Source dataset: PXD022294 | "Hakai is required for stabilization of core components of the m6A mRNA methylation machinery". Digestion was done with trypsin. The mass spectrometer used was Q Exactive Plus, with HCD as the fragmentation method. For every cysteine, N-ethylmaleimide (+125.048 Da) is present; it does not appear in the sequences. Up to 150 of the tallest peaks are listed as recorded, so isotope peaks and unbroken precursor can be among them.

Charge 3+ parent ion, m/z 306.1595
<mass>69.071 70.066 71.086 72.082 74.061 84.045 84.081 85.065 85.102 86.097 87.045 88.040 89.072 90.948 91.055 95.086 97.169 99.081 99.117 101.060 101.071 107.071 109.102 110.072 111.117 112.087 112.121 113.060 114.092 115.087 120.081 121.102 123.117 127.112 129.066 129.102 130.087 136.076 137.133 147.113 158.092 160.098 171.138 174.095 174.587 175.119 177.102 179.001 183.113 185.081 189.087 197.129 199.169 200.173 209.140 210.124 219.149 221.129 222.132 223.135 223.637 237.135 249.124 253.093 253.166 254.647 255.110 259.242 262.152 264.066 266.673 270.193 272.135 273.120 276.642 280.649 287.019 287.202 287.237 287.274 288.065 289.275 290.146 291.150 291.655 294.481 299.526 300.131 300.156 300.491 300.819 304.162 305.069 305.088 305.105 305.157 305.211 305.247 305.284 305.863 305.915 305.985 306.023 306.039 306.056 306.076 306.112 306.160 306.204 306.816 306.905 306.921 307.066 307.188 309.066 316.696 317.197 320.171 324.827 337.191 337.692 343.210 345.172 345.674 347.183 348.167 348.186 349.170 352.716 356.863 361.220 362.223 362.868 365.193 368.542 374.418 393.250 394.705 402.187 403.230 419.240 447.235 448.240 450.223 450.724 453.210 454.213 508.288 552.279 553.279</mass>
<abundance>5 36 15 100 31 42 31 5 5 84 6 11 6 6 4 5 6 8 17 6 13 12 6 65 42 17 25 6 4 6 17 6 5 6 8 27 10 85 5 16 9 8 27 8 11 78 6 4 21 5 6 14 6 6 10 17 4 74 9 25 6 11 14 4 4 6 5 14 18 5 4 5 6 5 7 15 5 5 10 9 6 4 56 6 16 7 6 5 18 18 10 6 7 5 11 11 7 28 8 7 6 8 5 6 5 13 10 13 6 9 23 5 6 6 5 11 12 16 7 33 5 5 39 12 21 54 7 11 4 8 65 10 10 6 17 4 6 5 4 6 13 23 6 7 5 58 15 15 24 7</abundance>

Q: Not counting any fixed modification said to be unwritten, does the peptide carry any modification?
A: No, none.

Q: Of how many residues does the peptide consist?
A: It has 7 residues.

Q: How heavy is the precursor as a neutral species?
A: The value is 915.457 Da, the product of (m/z − 1.00728) and 3.

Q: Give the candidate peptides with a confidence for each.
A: QVHVYDR
Reliability: confident

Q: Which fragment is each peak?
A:
- 72.082: imm. V
- 84.045: imm. Q-NH3
- 88.040: imm. D
- 101.071: a1
- 110.072: imm. H
- 112.087: imm. R-NH3
- 136.076: imm. Y
- 158.092: y1-NH3
- 174.095: b3-H2O^2+
- 174.587: b3-NH3^2+
- 175.119: y1
- 210.124: b2-H2O
- 272.135: y2-H2O
- 273.120: y2-NH3
- 276.642: y4^2+
- 290.146: y2
- 291.150: y2 M+1
- 300.156: prec-H2O^3+
- 300.491: prec-H2O^3+ M+1
- 306.160: prec^3+
- 345.172: y5^2+
- 345.674: y5^2+ M+1
- 347.183: b3-H2O
- 348.167: b3-NH3
- 348.186: b3-H2O M+1
- 349.170: b3-NH3 M+1
- 365.193: b3
- 394.705: y6^2+
- 447.235: b4-NH3
- 448.240: b4-NH3 M+1
- 453.210: y3
- 454.213: y3 M+1
- 552.279: y4
- 553.279: y4 M+1

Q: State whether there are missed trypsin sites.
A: The peptide contains none.